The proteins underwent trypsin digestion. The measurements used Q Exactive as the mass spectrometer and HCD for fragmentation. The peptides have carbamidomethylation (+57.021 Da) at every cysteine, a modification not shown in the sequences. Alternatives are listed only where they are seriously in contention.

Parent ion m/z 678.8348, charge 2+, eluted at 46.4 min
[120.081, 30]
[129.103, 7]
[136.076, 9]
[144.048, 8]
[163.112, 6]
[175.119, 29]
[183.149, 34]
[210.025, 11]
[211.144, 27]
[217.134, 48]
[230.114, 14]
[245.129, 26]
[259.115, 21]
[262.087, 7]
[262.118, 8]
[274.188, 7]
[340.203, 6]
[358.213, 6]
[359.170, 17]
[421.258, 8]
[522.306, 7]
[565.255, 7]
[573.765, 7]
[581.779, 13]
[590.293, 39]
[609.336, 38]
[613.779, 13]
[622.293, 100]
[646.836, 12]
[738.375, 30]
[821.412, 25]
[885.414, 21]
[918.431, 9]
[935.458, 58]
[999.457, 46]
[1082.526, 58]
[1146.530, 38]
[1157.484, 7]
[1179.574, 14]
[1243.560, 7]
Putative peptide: LPFNM[Oxidation]ESTFVR (prob. 99%)
Modified residues: oxidation on M5
Calculated mass: 1355.6544 Da
Precursor mass error: +0.5 ppm
Matched intensity: 88%
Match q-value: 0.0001
Interpreted peaks: 622.293 y10^2, 935.458 y8-CH4SO, 1082.526 y9-CH4SO, 217.134 int. PF-CO, 999.457 y8, 590.293 y10-CH4SO^2, 609.336 y5, 1146.530 y9, 183.149 a2, 120.081 F immonium, 738.375 y6, 175.119 y1, 211.144 b2, 245.129 int. PF, 821.412 y7-CH4SO, 885.414 y7, 359.170 int. PFN, 1179.574 y10-CH4SO, 613.779 y10-NH3^2, 646.836 p-CH4SO^2, 421.258 y3, 262.118 int. FN, 1243.560 y10, 522.306 y4, 573.765 y9^2, 274.188 y2, 565.255 y9-NH3^2, 262.087 int. NM[Oxidation], 340.203 b3-H2O, 358.213 b3